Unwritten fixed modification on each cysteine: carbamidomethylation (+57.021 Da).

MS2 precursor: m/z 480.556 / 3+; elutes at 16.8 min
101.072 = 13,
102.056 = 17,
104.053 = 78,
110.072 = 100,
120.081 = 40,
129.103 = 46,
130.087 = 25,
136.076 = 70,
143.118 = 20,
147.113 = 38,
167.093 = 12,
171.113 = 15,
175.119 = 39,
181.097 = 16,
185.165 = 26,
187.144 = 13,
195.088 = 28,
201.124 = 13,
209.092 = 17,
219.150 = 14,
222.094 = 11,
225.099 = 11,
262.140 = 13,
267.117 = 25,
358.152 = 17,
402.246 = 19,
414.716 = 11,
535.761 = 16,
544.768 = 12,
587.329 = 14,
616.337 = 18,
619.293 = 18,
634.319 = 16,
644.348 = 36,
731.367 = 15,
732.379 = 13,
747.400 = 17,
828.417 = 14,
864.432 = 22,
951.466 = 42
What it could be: {"MYGHSGYGGQNIR": "99%"}
Calculated mass: 1438.6412 Da
Explained intensity: 55%
Bond coverage: 7 of 12
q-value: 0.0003
Precursor neutral mass: 1438.646 Da
Order not fixed by the main ion series: M1-G3, G6-Y7, G9-Q10, N11-I12
Fragment ions:
- 175.119: y1
- 402.246: y3
- 587.329: y5
- 644.348: y6
- 864.432: y8
- 951.466: y9
- 544.768: y10(2+)
- 535.761: y10-H2O(2+)
- 267.117: a2
- 167.093: internal GH-CO
- 195.088: internal GH
- 225.099: internal HS
- 358.152: internal YGH
- 101.072: imm Q
- 104.053: imm M
- 110.072: imm H
- 136.076: imm Y

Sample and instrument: Digestion enzyme: trypsin. The method of fragmentation was HCD.